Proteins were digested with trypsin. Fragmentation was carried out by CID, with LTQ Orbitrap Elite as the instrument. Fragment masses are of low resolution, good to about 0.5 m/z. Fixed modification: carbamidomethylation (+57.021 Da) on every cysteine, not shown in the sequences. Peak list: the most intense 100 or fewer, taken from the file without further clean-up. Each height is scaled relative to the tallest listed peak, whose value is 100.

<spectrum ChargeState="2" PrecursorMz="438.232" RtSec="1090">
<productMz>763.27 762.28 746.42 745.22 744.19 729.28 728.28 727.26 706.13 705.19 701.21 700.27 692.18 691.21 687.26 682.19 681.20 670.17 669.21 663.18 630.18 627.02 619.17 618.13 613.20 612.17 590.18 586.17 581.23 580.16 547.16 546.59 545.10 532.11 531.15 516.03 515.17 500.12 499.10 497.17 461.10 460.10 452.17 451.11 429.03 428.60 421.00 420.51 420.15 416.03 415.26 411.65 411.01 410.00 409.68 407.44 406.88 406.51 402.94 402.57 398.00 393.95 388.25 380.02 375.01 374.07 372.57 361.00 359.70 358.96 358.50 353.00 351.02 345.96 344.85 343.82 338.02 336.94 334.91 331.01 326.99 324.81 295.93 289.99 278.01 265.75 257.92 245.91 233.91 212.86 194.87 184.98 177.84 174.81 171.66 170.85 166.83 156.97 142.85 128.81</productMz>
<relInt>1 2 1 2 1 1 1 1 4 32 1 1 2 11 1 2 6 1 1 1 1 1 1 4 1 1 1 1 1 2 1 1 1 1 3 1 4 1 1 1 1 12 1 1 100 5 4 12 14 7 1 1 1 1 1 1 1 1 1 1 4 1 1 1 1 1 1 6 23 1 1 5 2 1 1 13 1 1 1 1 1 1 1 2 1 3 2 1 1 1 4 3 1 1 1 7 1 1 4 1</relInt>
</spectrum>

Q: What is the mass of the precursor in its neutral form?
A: That works out to 874.449 Da: (m/z − 1.00728) × 2.

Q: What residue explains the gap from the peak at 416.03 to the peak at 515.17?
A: The interval measures 99.14 and matches valine (V), residue mass 99.07.

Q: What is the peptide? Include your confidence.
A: AVSSAVADR (prob. 0.99)

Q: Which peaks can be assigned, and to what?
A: y3 (361.00) | y4 (460.10) | y5 (531.15) | y6 (618.13) | y7 (705.19) | y7^2 (353.00) | b2 (170.85) | b5 (416.03) | b6 (515.17) | b5-H2O (398.00) | a2 (142.85) | p-H2O^2 (429.03) | y4 isotope (461.10) | b6 isotope (516.03) | y5 isotope (532.11) | y6 isotope (619.17) | y7 isotope (706.13)

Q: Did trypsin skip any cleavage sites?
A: No missed sites.